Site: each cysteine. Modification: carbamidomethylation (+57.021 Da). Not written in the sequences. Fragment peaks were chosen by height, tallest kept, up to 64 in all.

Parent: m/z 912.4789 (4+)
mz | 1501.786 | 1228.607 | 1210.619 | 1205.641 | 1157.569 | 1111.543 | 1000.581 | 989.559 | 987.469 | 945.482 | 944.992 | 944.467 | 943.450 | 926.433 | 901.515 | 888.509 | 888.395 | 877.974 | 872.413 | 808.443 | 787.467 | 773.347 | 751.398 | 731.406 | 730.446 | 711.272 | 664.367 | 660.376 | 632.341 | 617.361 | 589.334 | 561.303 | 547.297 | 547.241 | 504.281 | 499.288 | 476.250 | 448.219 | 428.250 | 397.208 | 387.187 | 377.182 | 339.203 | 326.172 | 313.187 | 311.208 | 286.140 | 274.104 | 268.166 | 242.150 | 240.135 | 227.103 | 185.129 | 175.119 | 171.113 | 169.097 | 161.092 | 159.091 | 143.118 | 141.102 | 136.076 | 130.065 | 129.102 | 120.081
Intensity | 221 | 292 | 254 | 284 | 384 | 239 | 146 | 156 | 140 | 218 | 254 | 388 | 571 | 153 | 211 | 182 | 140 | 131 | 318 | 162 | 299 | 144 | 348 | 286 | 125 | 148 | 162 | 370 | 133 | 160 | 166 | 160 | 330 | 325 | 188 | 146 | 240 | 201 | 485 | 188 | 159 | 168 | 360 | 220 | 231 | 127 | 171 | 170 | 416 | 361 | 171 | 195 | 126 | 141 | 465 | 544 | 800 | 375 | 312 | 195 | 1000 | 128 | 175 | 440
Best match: VAAAYAIAGIVKDEELSADYIIPSTFNPEVAPAVAA (prob. 90%)
Formula: C167H260N38O53
Calculated monoisotopic mass: 3645.8818 Da
Error: +1.3 ppm
Explained intensity: 49%
Bonds covered: 12 of 35
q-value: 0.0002
Precursor neutral mass: 3645.886 Da
Specificity: one end was not made by the enzyme
Order taken from the database: V1-A2, A6-I7, G9-I10, K12-E15, L16-V30, P32-V34
Fragment ions: 136.076 -> immonium Y, 161.092 -> y2, 428.250 -> y5, 171.113 -> b2, 120.081 -> immonium F, 268.166 -> VAP internal, 660.376 -> b7, 242.150 -> b3, 339.203 -> VAPA internal, 751.398 -> b15 2+, 143.118 -> a2, 731.406 -> b8, 476.250 -> b5, 313.187 -> b4, 1501.786 -> b15, 326.172 -> PEV internal, 901.515 -> b10, 397.208 -> PEVA internal, 286.140 -> PST internal, 240.135 -> APA internal, 274.104 -> SAD internal, 377.182 -> AAAY internal, 387.187 -> LSAD internal, 1000.581 -> b11, 499.288 -> y6, 877.974 -> b18-H2O 2+

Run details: Enzyme: trypsin. The measurements used Orbitrap Exploris 480 as the mass spectrometer and HCD for fragmentation.